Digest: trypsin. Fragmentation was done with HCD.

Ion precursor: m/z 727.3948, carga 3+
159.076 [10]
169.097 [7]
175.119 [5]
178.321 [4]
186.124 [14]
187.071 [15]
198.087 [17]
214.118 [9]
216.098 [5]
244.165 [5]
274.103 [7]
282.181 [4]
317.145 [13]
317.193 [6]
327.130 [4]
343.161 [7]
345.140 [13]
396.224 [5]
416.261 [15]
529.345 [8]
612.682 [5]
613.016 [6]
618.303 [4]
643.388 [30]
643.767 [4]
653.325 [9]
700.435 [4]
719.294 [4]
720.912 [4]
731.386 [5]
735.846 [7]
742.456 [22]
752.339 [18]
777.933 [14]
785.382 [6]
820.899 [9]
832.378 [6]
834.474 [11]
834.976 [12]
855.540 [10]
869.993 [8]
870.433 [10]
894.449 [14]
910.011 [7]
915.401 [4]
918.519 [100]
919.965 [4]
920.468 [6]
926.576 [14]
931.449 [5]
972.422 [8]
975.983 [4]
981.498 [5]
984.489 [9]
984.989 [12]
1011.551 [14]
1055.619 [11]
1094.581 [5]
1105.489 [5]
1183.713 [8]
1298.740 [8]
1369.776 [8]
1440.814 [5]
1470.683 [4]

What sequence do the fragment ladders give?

The precursor sits at m/z 727.3948 with charge 3+, so the neutral mass is 2179.163 Da.

y series, C-terminal end first, starting from the mass of water plus a proton (19.018):
y1 175.119: +156.101 = R
y3 317.193: +142.074 = perhaps A + A
y4 416.261: +99.068 = V
y5 529.345: +113.084 = L/I
y6 643.388: +114.043 = N
y7 742.456: +99.068 = V
y8 855.540: +113.084 = L/I
y9 926.576: +71.036 = A
y10 1055.619: +129.043 = E
y11 1183.713: +128.094 = K
y12 1298.740: +115.027 = D
y13 1369.776: +71.036 = A
y14 1440.814: +71.038 = A
Spacing between the final y ion and MH+: 739.36 = a stretch that the mass alone does not identify

Take a proton (1.007) as the start and read the b series from the N-terminus:
b2 159.076: +158.069 = a gap that fits A + S, or G + T (order open)
b3 216.098: +57.022 = G
b4 345.140: +129.042 = E

Joining the ladders at b 345.140 and y 1440.814: 395.22 = a stretch that the mass alone does not identify

That gives {158.069}GE{395.22}AADKEALVNLV{142.074}R; these steps do not settle the rest. I and L are not distinguished.

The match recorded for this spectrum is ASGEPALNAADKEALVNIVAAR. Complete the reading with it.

The gap of 158.069 is AS, calculated 158.069.
The gap of 395.22 is PALN, calculated 395.217.
The gap of 142.074 is AA, calculated 142.074.
Its calculated mass is 2179.160 Da, and the precursor gives 2179.163.

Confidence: 99%
Fragment annotation: 918.52 -> y18^2, 643.39 -> y6, 742.46 -> y7, 198.09 -> b3-H2O, 416.26 -> y4, 187.07 -> int. GE, 186.12 -> int. VN-CO, 777.93 -> y15^2, 1011.55 -> y20^2, 926.58 -> y9, 345.14 -> b4, 317.15 -> a4, 834.98 -> y16^2 13C, 1055.62 -> y10, 834.47 -> y16^2, 855.54 -> y8, 159.08 -> b2, 214.12 -> int. VN, 1183.71 -> y11, 869.99 -> y17^2, 1298.74 -> y12, 1369.78 -> y13, 529.35 -> y5, 274.10 -> int. SGE, 910.01 -> y18-NH3^2, 169.10 -> int. PA, 317.19 -> y3, 1440.81 -> y14, 216.10 -> b3, 175.12 -> y1, 396.22 -> int. PALN, 282.18 -> int. PAL, 720.91 -> y14^2, 327.13 -> b4-H2O